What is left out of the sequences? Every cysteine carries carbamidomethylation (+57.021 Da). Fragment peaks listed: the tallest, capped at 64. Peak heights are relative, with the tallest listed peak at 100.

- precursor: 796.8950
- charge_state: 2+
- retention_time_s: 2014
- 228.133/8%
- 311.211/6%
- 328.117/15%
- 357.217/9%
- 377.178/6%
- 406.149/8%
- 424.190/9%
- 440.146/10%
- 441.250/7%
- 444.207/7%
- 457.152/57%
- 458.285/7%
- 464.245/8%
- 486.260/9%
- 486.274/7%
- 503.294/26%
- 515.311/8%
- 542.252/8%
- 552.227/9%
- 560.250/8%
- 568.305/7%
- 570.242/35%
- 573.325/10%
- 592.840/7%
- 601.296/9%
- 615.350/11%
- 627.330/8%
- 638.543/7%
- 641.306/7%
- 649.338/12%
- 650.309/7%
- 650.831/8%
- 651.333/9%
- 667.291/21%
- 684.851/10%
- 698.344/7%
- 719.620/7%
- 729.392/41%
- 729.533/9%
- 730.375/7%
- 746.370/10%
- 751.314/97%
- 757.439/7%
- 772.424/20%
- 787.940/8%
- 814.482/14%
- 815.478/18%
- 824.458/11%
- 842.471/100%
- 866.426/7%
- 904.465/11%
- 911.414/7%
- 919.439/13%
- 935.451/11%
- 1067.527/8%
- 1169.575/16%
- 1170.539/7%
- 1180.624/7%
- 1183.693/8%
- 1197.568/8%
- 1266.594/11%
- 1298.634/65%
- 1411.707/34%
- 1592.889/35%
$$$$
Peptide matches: {"KFLNPEIPDDEIY": 0.99}
PTMs: none
Theoretical neutral mass: 1591.7770 Da
Precursor error: -1.0 ppm
Intensity explained: 54%
Bonds covered: 6 of 12
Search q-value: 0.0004
Observed mass: 1591.775 Da
Stretches of unproven order: K1-N4, P5-E6, P8-D10
Identified fragments: 228.133 [int LN], 457.152 [int PDDE], 486.274 [b4-NH3], 503.294 [b4], 570.242 [int PDDEI], 641.306 [b11-NH3++], 667.291 [int PEIPDD], 729.392 [b6], 751.314 [y6], 814.482 [a7], 824.458 [b7-H2O], 842.471 [b7], 1169.575 [b10], 1298.634 [b11], 1411.707 [b12]

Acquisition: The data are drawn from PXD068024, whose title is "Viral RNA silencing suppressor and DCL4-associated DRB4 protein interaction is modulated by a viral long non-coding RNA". Species: Nicotiana benthamiana. Proteins were digested with trypsin.